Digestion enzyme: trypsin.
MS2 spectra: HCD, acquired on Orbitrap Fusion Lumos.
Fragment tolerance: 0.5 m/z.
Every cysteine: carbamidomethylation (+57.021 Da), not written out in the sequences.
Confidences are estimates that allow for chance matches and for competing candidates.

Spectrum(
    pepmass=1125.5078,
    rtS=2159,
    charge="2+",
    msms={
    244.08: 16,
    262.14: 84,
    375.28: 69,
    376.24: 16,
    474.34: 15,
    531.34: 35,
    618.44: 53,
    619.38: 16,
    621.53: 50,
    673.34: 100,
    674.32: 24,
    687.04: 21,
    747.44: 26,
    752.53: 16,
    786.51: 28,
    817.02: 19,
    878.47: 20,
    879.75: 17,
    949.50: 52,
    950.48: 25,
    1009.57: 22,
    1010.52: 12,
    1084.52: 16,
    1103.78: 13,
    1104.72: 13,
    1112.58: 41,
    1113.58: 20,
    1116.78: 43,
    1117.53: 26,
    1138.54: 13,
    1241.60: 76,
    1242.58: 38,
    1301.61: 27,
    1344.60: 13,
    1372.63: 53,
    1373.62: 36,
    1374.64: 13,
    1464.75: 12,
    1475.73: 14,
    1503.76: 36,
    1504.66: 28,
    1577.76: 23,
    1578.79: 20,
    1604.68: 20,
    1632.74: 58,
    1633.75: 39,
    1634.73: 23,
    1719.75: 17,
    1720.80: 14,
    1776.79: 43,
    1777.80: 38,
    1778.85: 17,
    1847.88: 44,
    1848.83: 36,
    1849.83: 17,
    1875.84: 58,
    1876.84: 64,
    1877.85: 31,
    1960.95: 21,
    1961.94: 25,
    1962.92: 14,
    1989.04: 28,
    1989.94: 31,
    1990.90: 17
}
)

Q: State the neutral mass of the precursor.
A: The m/z less the proton mass (1.00728), all multiplied by 2, is 2249.001 Da.

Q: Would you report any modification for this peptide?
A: No, there is none to report.

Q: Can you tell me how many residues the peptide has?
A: A total of 19 residues.

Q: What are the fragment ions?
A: {"y2": 262.14, "y3": 375.28, "y3 M+1": 376.24, "y4": 474.34, "y5": 531.34, "y6": 618.44, "y6 M+1": 619.38, "b10++": 621.53, "b6": 673.34, "b6 M+1": 674.32, "b11++": 687.04, "y7": 747.44, "b12++": 752.53, "b7": 786.51, "b13++": 817.02, "y8": 878.47, "b8": 949.50, "b8 M+1": 950.48, "y9": 1009.57, "y9 M+1": 1010.52, "a9": 1084.52, "b9": 1112.58, "b9 M+1": 1113.58, "precursor-H2O++": 1116.78, "y10": 1138.54, "b10": 1241.60, "b10 M+1": 1242.58, "y11": 1301.61, "a11": 1344.60, "b11": 1372.63, "b11 M+1": 1373.62, "y12": 1464.75, "a12": 1475.73, "b12": 1503.76, "b12 M+1": 1504.66, "y13": 1577.76, "y13 M+1": 1578.79, "b13": 1632.74, "b13 M+1": 1633.75, "b14": 1719.75, "b14 M+1": 1720.80, "b15": 1776.79, "b15 M+1": 1777.80, "b16": 1875.84, "b16 M+1": 1876.84, "a17": 1960.95, "b17": 1989.04, "b17 M+1": 1989.94}

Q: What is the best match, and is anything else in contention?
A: TREGNDLYYEMMESGVIDK
P(correct): 0.99
Other contenders: none in contention